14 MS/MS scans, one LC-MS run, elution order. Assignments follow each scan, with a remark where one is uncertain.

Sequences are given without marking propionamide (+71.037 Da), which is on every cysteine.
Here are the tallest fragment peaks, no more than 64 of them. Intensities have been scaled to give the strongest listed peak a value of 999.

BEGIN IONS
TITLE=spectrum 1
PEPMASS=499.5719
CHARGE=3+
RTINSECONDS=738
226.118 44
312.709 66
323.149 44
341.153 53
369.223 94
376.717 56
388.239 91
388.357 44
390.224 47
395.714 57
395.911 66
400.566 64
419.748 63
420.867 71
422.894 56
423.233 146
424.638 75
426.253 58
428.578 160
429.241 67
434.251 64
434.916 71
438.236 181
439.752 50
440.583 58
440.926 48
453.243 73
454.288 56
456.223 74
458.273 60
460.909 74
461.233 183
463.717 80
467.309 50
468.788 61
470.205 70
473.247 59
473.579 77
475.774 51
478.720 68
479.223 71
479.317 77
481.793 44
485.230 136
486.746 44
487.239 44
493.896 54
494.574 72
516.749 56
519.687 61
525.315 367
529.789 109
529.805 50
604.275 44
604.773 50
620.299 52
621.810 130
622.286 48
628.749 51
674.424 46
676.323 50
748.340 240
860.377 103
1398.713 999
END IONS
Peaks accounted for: none made
Sequence: unknown

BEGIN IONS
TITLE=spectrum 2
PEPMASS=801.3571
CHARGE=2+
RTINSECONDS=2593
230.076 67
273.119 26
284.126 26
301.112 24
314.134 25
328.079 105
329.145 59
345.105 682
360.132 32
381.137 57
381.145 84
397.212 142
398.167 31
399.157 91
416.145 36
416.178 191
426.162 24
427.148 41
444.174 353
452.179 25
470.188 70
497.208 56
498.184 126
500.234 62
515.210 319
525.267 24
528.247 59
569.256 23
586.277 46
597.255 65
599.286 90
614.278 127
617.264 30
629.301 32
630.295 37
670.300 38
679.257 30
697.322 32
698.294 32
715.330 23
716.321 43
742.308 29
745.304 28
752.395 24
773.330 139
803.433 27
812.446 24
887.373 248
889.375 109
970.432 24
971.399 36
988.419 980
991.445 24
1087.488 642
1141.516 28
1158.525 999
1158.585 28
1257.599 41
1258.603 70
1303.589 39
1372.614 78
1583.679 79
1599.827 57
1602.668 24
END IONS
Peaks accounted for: y3 +SYK 397.212, y4 +M 528.247, y5 +A 599.286, y6 +C 773.330, y7 +N 887.373, y8 +T 988.419, y9 +V 1087.488, y10 +A 1158.525, y11 +V 1257.599, y11++ 629.301, y12 +D 1372.614, b2 +DN 230.076, b3 +D 345.105, b4 +V 444.174, b5 +A 515.210, b6 +V 614.278, b7 +T 715.330, y8-NH3 971.399, y10-NH3 1141.516, b3-NH3 328.079, b4-H2O 426.162, b4-NH3 427.148, b5-H2O 497.208, b5-NH3 498.184, b6-NH3 597.255, b7-H2O 697.322, b7-NH3 698.294, a4 416.178, int NDV 329.145, int NCA 360.132
Sequence: DNDVAVTNCAMSYK
Match probability: 99%
Not ruled out: none in contention
Organism: Homo sapiens
Residues whose order the peaks leave open: D1-N2, S12-K14

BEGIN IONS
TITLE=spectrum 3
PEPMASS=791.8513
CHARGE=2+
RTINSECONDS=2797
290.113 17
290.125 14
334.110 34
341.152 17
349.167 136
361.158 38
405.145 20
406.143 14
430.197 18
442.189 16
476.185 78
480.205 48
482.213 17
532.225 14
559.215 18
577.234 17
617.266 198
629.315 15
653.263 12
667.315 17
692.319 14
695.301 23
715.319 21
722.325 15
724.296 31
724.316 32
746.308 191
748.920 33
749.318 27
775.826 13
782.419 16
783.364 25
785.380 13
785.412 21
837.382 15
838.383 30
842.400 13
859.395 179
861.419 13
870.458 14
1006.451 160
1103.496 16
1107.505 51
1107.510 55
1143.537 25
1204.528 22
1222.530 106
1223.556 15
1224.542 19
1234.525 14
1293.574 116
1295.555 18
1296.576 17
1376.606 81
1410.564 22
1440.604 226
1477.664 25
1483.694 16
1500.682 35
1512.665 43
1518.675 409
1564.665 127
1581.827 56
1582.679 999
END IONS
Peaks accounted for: none made
Sequence: no reliable match

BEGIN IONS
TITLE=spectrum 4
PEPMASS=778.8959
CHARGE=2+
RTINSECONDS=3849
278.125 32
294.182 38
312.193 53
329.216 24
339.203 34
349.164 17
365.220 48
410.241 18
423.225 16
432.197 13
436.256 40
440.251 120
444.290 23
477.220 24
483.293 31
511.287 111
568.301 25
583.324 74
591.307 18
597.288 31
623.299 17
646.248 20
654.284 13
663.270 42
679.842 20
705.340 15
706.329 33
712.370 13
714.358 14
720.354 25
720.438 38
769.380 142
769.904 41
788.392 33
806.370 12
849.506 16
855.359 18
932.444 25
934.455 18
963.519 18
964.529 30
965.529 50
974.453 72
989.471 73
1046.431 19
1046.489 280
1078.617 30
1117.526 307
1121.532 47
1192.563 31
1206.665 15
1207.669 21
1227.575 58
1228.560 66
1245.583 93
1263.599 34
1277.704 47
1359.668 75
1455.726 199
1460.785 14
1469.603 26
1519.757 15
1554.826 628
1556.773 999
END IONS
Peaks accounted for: none made
Sequence: unassigned

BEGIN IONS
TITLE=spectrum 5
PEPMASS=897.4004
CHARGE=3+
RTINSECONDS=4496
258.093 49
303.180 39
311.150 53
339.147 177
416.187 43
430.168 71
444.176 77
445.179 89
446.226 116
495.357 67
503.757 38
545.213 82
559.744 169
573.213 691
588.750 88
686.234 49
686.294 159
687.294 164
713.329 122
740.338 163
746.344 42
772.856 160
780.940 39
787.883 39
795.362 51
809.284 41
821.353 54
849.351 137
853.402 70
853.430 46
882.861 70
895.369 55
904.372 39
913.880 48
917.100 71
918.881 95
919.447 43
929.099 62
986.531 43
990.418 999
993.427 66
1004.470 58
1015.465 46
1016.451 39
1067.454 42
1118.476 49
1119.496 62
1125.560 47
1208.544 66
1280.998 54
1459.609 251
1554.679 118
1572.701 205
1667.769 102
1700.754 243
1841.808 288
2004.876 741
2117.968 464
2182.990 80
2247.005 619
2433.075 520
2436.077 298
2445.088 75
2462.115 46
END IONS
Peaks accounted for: none made
Sequence: unidentified

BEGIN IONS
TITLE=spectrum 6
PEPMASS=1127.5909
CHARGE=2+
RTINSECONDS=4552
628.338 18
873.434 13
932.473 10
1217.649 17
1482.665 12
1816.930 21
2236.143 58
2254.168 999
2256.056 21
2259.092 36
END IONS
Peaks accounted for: none made
Sequence: unassigned

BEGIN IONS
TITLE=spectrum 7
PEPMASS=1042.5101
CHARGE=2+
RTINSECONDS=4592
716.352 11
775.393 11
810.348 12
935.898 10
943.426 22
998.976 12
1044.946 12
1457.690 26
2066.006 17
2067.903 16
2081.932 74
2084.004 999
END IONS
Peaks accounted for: none made
Sequence: no peptide assigned

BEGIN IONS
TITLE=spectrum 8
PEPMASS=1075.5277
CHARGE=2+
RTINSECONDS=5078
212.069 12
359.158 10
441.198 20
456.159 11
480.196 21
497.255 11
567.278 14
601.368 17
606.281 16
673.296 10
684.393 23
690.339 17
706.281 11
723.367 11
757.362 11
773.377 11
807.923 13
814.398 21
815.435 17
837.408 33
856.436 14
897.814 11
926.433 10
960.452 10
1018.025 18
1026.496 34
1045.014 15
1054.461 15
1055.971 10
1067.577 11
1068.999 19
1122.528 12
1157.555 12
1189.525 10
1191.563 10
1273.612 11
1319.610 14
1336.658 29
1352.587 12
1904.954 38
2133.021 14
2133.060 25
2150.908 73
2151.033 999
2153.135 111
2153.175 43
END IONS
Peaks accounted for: y5 606.281, y9 1122.528, y11 +TL 1336.658, y17 1904.954, b9 814.398
Sequence: TGSPGSEVVTLQQFLEESNK
Match probability: 60%
Not ruled out: something else, 40%

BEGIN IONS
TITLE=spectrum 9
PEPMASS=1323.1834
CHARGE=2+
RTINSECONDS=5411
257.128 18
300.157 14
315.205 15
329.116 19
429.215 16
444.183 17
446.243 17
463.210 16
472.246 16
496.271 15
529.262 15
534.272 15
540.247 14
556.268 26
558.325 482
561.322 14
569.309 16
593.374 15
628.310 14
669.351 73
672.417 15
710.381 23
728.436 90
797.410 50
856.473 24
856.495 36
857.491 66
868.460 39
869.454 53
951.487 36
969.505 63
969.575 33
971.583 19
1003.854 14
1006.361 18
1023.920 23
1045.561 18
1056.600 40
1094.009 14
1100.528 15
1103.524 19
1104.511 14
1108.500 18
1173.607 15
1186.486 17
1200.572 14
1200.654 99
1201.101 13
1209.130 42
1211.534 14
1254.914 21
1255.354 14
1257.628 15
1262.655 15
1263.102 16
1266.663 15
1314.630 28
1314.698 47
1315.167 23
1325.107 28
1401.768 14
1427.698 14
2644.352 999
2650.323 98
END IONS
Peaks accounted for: none made
Sequence: not identified
Part of the spectrum fits: DIAQQLQATCTSLGSSIQGLPTNVK, 2+, precursor 1322.68. Ions: b3 300.157, b5 556.268, y5 558.325, b7 797.410, y8 856.495, b9 969.505, y9 969.575, y10 1056.600, y12 1200.654

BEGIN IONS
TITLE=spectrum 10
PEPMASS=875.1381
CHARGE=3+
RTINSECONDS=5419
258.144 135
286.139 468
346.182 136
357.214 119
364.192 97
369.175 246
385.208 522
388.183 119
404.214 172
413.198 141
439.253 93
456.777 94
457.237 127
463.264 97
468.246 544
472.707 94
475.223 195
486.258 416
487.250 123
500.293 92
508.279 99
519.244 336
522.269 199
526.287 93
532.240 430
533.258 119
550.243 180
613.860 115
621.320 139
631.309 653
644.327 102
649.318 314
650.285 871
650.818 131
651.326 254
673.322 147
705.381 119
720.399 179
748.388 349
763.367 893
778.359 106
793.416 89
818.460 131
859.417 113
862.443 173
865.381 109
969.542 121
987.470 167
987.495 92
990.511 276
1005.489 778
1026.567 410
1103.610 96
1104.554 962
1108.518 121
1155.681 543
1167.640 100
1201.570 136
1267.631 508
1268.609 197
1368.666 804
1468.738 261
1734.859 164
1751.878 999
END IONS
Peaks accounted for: y10 969.542, y11 +G 1026.567, b13 1201.570
Sequence: GM[Oxidation]GSGQLQNLGAAVAILGGPGTVQGVVR
Match probability: 60%
Not ruled out: something else, 40%

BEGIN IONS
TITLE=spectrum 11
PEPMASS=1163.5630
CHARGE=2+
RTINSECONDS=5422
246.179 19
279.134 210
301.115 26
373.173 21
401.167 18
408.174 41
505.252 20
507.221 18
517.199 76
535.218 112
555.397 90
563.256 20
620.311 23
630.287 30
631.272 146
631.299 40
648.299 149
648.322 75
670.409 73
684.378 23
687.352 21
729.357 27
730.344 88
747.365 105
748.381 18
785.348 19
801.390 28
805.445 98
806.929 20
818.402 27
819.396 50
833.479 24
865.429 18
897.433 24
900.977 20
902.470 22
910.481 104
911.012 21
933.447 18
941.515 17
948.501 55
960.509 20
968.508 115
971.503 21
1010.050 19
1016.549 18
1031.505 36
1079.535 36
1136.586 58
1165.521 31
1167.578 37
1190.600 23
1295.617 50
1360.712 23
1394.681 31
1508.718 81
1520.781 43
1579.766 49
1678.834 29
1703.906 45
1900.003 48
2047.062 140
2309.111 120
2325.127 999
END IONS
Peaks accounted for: y2 +VK 246.179, y5 +PLV 555.397, y6 +D 670.409, y7 +Y 833.479, y8 +D 948.501, y9 +M 1079.535, y11 +ES 1295.617, y11++ 648.322, y12 +V 1394.681, y13 +N 1508.718, y14 +A 1579.766, y15 +V 1678.834, b3 +EGN 301.115, b5 +YA 535.218, b6 +I 648.299, b7 +V 747.365, b8 +A 818.402, b10 +NV 1031.505, b5-H2O 517.199, b6-H2O 630.287, b6-NH3 631.272, b7-H2O 729.357, b7-NH3 730.344, b8-NH3 801.390, a5 507.221
Sequence: EGNYAIVANVESMDYDPLVVK
Match probability: 99%
Not ruled out: none in contention
Organism: Homo sapiens
Residues whose order the peaks leave open: E1-N3, Y4-A5, E11-S12, P17-V19, V20-K21

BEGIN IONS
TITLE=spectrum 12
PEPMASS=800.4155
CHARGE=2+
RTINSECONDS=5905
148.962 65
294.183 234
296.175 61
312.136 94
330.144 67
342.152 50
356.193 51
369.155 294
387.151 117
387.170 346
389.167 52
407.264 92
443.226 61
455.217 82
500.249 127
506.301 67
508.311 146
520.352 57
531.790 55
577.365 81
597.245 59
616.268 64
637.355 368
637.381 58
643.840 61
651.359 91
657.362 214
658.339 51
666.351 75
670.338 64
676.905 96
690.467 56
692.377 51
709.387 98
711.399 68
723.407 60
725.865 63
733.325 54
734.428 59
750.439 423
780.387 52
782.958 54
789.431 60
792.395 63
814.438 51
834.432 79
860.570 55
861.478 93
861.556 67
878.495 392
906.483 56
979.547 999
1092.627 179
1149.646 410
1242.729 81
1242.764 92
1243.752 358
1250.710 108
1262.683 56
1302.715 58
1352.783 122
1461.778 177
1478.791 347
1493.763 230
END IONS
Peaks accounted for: none made
Sequence: unidentified

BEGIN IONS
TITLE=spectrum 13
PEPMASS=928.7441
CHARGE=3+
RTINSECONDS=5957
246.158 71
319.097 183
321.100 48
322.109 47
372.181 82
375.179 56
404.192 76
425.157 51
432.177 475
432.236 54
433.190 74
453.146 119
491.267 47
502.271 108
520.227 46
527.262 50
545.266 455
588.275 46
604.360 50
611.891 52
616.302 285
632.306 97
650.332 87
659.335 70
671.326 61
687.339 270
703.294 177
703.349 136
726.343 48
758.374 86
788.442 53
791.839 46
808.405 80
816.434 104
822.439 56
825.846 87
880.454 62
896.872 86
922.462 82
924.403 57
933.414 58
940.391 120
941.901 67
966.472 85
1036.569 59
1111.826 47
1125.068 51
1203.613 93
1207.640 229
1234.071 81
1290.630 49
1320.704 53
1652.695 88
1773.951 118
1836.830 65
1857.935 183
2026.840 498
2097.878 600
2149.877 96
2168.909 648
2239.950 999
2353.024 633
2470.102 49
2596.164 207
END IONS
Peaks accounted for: y2 +AR 246.158, y13++ 703.294, y15++ +CA 825.846, y17++ +AA 896.872, y18++ +S 940.391, y19 +F 2026.840, y20 +A 2097.878, y21 +A 2168.909, y22 +A 2239.950, y23 +L 2353.024, b2 +[Acetyl]-M[Oxidation]E 319.097, b3 +L 432.177, b4 +L 545.266, b5 +A 616.302, b6 +A 687.339, b7 +A 758.374
Sequence: [Acetyl]-M[Oxidation]ELLAAAFSAACAVDHDSSTSESDAR
Match probability: 90%
Not ruled out: none in contention
Organism: Homo sapiens
Residues whose order the peaks leave open: M1-E2, C12-A13, V14-D24, A25-R26

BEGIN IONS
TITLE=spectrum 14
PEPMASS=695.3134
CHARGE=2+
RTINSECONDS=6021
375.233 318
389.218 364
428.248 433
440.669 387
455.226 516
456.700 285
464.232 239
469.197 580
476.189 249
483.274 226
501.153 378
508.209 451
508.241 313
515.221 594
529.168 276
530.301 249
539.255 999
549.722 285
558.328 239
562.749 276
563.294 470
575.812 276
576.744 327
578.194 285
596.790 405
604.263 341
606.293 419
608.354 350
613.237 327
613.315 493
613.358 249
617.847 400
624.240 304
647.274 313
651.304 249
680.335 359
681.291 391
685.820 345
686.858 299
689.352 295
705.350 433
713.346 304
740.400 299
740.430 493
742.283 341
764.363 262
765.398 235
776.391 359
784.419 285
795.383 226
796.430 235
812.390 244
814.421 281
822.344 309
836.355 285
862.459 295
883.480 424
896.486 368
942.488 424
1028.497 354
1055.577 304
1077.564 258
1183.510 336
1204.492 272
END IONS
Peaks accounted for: none made
Sequence: unknown

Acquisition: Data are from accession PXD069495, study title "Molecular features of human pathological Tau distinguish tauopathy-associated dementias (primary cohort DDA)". Taxon: Homo sapiens. Pathological Tau was isolated from post-mortem brains of people with different tauopathies (Alzheimer disease, familial AD, chronic traumatic encephalopathy, corticobasal degeneration, Pick's disease, progressive supranuclear palsy, dementia with Lewy bodies) and healthy controls to map disease-specific post-translational modifications. This subset holds data-dependent acquisition runs of sarkosyl-insoluble Tau fractions from Alzheimer disease and chronic traumatic encephalopathy cases. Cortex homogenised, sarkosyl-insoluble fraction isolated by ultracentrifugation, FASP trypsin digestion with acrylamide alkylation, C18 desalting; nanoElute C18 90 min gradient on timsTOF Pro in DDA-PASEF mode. Sample conditions: material: cerebral cortex; clinical group: chronic traumatic encephalopathy; extract: sarkosyl-insoluble fraction. Digestion enzyme: trypsin. Acquisition instrument: timsTOF Pro.